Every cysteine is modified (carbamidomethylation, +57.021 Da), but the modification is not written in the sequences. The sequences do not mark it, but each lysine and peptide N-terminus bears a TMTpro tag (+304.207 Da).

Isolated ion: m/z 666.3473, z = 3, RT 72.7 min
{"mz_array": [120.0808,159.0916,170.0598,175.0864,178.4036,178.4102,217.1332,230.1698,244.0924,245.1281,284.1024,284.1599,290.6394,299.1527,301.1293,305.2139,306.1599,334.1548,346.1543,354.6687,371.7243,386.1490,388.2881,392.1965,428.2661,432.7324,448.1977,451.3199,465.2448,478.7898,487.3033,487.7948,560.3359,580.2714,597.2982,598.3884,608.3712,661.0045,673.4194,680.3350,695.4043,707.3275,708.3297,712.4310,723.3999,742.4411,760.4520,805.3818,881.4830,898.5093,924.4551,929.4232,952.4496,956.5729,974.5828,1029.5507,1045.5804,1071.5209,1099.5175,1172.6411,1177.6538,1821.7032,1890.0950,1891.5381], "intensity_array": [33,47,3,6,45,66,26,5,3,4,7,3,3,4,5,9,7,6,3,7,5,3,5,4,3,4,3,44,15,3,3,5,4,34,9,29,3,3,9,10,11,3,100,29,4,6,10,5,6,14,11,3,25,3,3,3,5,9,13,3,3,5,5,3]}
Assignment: CDQPFFWNFK
Estimated probability: 99%
Other candidates: none
Theoretical neutral mass: 1996.0162 Da
Matched intensity: 66%
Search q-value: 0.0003
Protein: WD repeat and FYVE domain-containing protein 2 (WDFY2, Q96P53)
Location: 290-299
Precursor neutral mass: 1996.020 Da
Residues the ladder does not order: none
Fragment matches:
- imm. F, 120.08
- imm. W, 159.09
- int(PF-CO), 217.13
- int(DQ), 244.09
- int(PF), 245.13
- int(WN), 301.13
- tag ion, 305.21
- int(FW-CO), 306.16
- int(FW), 334.15
- int(PFF), 392.20
- int(FWN), 448.20
- y1, 451.32
- b1, 465.24
- b2, 580.27
- y2, 598.39
- a3, 680.34
- y3-NH3, 695.40
- b3, 708.33
- y3, 712.43
- b4, 805.38
- y4-NH3, 881.48
- y4, 898.51
- a5, 924.46
- b5, 952.45
- y5, 1045.58
- a6, 1071.52
- b6, 1099.52

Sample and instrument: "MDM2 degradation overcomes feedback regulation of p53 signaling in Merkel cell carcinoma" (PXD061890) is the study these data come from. Source species: Homo sapiens. Protease for the digest: trypsin. Fragmentation by HCD; spectra measured on Orbitrap Fusion Lumos.